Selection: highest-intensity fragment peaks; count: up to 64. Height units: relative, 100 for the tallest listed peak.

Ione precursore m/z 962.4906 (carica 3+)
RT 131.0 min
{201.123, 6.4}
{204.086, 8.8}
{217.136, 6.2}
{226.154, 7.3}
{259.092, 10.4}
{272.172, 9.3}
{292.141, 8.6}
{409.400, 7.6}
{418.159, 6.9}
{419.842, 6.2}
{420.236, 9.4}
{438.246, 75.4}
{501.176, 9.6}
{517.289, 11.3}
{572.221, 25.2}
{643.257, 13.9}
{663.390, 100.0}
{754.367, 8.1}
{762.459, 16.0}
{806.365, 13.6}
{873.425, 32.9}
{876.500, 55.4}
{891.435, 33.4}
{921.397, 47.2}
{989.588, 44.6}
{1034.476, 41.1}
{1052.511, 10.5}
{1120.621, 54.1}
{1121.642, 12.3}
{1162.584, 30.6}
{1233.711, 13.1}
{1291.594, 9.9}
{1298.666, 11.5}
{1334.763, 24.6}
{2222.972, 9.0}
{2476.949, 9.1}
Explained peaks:
y4 438.246
y6 +PK 663.390
y7 +V 762.459
y8 +N 876.500
y9 +L 989.588
y10 +M 1120.621
y11 +L 1233.711
y12 +T 1334.763
b6 806.365
b7 +D 921.397
b8 +L 1034.476
b9 +K 1162.584
b10 +E 1291.594
y4-H2O 420.236
internal PK 226.154
internal EE 259.092
internal PGH 292.141
internal PKPGH 517.289
Possible peptides:
* LEERYDDLKEEMTLMLNVPKPGHK | very strong
Precursor error: +1.3 ppm; Intensity explained: 72%; Bonds covered: 13 of 23; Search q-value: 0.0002; Residues the ladder does not order: L1-D6, E11-M12, P19-K20, P21-K24

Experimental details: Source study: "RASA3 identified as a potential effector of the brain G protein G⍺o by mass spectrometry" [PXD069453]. Sample source (organism): Mus musculus. Sample details: material: whole brain lysate immunoprecipitate; treatment: anti-Gαo IP, GTPγS; dose: 100 µM nucleotide; extract: gel plug in-gel tryptic digest. Peptides were generated by digestion with trypsin. Acquisition details: instrument Q Exactive Plus, fragmentation HCD.